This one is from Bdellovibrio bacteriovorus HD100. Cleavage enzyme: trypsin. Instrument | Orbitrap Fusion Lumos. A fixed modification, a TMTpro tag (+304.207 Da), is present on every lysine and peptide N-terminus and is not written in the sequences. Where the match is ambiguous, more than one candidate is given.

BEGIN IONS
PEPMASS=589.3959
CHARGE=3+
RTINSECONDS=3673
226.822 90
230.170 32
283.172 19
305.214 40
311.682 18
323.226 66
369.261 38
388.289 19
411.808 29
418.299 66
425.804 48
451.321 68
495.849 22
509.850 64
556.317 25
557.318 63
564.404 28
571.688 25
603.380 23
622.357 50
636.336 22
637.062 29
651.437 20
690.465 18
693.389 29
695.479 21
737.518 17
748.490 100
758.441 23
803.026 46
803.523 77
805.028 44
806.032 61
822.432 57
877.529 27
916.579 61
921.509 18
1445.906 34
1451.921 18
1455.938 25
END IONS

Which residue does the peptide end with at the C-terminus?
Lysine (K)

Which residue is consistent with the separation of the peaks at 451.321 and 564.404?
The gap is 113.083, which matches leucine or isoleucine (L/I), residue mass 113.084.

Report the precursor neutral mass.
Subtract 1.00728 from the m/z and multiply the result by 3: 1765.166 Da.

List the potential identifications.
KLPAPSLK (prob. 99%)

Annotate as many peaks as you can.
305.214 is intact tag, 369.261 is b1++, 425.804 is b2++, 451.321 is y1, 509.850 is b4++, 564.404 is y2, 651.437 is y3, 737.518 is b1, 748.490 is y4, 916.579 is y6

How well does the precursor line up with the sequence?
Error in ppm: +0.6 (calculated m/z 589.3955).